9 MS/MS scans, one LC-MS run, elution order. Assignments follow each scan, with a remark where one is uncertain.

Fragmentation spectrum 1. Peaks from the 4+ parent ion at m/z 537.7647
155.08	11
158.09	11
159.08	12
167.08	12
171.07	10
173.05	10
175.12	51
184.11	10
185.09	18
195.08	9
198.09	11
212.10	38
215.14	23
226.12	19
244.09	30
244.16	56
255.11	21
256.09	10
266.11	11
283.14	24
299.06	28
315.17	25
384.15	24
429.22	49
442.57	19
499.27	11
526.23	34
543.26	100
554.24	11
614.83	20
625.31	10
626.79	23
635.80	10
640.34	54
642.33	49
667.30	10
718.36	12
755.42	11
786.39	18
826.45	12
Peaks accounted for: nothing assigned
Proposed peptide: no peptide assigned

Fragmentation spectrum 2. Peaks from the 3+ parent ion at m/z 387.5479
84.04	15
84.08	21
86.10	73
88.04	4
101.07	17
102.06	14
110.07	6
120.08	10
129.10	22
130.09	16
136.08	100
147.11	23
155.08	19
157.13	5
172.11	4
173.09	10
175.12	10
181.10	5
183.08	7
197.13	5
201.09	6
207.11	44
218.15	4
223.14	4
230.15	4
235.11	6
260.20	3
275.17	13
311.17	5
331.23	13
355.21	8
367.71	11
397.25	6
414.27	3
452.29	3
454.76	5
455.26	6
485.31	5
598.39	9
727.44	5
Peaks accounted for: 147.11 is y1, 260.20 is y2, 367.71 is y7(2+), 129.10 is y1-H2O, 130.09 is y1-NH3, 102.06 is a1, 84.04 is immonium E-H2O, 84.08 is immonium K-NH3, 86.10 is immonium L/I, 101.07 is immonium Q, 120.08 is immonium F
Proposed peptide: ESLPAQAFGLK
Estimated confidence: 25%

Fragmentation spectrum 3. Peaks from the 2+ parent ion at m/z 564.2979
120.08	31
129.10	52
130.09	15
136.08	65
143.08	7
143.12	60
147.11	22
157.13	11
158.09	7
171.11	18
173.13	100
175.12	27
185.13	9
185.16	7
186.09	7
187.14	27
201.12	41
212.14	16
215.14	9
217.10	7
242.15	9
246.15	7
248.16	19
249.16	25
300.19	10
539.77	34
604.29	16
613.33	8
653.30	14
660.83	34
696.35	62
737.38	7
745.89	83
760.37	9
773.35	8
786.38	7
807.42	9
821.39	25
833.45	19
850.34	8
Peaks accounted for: 147.11 is y1, 613.33 is y7, 773.35 is y8, 242.15 is b3, 129.10 is y1-H2O, 130.09 is y1-NH3
Proposed peptide: GALLC(+57.02)GPPGTGK
Estimated confidence: 80%

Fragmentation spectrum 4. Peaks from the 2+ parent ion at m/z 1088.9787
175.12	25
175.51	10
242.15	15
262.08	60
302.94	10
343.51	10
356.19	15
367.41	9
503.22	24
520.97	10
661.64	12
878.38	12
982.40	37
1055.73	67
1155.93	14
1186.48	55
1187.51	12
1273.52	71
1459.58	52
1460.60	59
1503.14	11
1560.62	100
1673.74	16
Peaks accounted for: nothing assigned
Proposed peptide: no confident match

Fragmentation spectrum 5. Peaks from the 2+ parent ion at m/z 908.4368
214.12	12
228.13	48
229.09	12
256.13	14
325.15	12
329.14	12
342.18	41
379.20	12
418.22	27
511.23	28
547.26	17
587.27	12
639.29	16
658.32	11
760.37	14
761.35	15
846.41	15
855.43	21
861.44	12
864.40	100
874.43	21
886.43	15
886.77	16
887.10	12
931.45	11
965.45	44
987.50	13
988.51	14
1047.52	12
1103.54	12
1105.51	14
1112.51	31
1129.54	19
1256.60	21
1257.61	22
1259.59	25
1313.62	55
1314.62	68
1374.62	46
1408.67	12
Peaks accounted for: nothing assigned
Proposed peptide: unassigned

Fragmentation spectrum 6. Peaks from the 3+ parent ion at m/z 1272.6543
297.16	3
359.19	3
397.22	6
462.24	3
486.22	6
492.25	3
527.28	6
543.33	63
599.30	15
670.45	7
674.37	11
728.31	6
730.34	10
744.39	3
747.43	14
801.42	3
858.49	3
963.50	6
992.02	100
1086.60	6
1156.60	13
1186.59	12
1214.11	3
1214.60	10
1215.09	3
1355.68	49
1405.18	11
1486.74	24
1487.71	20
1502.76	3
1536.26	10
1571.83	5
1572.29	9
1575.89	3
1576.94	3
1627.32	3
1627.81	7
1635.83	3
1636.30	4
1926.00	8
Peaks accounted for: nothing assigned
Proposed peptide: unknown

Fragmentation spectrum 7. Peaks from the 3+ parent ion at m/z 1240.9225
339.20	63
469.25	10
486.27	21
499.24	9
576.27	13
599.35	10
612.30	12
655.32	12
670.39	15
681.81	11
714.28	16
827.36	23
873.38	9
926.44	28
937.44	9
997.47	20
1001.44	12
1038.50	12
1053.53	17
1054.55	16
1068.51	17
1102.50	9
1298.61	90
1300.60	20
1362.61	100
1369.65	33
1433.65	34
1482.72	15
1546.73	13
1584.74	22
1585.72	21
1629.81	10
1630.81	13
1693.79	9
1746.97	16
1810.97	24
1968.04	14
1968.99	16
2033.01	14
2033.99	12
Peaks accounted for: nothing assigned
Proposed peptide: not identified

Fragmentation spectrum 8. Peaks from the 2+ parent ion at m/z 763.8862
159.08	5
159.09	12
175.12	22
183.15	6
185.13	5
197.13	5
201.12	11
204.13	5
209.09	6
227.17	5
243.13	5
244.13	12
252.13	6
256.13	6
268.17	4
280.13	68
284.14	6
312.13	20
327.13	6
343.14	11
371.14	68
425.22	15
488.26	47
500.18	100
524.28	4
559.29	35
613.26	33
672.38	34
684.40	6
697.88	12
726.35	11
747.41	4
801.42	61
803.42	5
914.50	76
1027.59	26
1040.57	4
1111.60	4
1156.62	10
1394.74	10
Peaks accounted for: 175.12 is y1, 559.29 is y5, 672.38 is y6, 801.42 is y7, 914.50 is y8
Proposed peptide: GLDTPELELPAESR
Estimated confidence: 75%

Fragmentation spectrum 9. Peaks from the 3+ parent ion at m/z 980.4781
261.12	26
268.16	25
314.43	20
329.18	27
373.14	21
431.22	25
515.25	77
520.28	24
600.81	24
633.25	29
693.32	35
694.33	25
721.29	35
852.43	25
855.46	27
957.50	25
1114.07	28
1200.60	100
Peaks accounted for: nothing assigned
Proposed peptide: unassigned

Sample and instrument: Organism(s): Phaeodactylum tricornutum. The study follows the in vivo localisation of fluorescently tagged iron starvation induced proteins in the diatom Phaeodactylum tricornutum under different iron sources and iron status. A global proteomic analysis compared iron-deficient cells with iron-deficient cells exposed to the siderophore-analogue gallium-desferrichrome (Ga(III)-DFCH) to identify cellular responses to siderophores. Sample details: material: cells. Protease: trypsin. Spectra from Q Exactive Plus.